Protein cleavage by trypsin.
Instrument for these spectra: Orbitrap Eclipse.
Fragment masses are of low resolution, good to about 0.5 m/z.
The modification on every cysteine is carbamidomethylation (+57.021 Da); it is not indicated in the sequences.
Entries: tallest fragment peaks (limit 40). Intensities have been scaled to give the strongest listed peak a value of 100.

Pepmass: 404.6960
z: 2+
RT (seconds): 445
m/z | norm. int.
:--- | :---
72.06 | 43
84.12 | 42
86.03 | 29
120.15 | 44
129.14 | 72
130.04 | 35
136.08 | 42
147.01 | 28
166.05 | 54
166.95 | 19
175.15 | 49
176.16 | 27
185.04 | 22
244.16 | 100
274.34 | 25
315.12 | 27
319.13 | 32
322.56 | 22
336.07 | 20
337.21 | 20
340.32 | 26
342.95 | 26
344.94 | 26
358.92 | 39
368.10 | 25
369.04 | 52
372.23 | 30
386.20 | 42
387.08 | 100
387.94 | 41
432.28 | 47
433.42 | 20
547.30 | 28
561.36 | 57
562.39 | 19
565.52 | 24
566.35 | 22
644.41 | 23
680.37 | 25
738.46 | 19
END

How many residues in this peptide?
It contains 8 residues.

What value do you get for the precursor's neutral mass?
807.377 Da, calculated as (m/z − 1.00728) × 2.

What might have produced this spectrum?
AGDYSAPK
Probability correct: 0.99

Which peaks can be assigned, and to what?
y_2 or b_3: 244.16
b_2: 129.14
y_7^2+: 369.04
imm(Y): 136.08
y_1: 147.01
b_6-H2O or y_5-H2O: 547.30
y_3: 315.12
y_6: 680.37
y_5 or b_6: 565.52

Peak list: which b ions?
b2.

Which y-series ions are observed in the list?
y1, y3, y6 and y7.